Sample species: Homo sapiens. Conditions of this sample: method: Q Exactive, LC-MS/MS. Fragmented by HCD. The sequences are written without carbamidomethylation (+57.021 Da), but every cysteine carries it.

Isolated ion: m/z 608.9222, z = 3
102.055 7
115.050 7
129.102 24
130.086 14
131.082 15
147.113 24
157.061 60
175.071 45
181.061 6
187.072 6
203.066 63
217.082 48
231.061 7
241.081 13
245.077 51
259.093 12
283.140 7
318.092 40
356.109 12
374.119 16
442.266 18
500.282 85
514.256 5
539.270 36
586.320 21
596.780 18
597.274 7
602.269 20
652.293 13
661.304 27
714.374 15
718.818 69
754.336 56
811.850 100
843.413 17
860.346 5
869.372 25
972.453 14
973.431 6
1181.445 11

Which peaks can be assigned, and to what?
y15++: 811.850
y13++: 718.818
b2: 203.066
y14++: 754.336
int DE: 245.077
int DE-CO: 217.082
a2: 175.071
b3: 318.092
y10++: 539.270
y12++: 661.304
y16++: 869.372
y1-H2O: 129.102
y1: 147.113
y6: 586.320
y4: 442.266
y11++: 596.780
y1-NH3: 130.086
y12-H2O++: 652.293
immonium E: 102.055
int DD: 231.061
int DA: 187.072

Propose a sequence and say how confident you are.
SDDADEDYGRDSGPPTK
Estimated confidence: firm, 99%
Other contenders: none found

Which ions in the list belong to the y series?
y1, y4, y6, y10, y11, y12, y13, y14, y15 and y16.

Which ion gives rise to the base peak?
m/z: 811.850 | Ion: y15++ | Description: the last 15 residues (DADEDYGRDSGPPTK), charge 2+